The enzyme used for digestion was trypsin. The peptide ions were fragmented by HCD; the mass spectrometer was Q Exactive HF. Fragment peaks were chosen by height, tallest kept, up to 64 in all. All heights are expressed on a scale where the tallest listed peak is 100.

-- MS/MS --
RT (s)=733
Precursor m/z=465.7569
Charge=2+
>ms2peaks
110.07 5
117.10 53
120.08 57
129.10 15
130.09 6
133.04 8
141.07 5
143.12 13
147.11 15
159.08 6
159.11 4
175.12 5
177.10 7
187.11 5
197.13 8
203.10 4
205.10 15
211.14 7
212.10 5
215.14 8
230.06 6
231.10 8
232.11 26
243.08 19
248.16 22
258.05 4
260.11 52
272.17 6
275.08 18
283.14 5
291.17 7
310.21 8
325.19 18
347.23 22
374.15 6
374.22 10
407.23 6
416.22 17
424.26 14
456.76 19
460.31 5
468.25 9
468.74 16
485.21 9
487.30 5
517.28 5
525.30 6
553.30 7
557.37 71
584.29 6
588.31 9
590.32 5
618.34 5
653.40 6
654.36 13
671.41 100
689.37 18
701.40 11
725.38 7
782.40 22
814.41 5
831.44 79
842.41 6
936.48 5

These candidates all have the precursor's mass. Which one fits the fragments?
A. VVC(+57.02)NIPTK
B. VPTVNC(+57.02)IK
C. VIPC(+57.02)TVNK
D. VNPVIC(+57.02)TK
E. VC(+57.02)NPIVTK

E

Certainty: probable
Other possibilities: VC(+57.02)NPIISK, outside chance
Annotation (top candidate):
671.41 → y6
831.44 → y7
557.37 → y5
260.11 → b2
232.11 → a2
248.16 → y2
347.23 → y3
275.08 → int. C(+57.02)N
325.19 → int. NPI
416.22 → y7^2
129.10 → y1-H2O
147.11 → y1
424.26 → int. NPIV
310.21 → int. PIV
133.04 → immonium C(cam)
211.14 → int. PI
374.15 → b3
130.09 → y1-NH3
584.29 → b5
653.40 → y6-H2O
212.10 → int. NP
814.41 → y7-NH3
460.31 → y4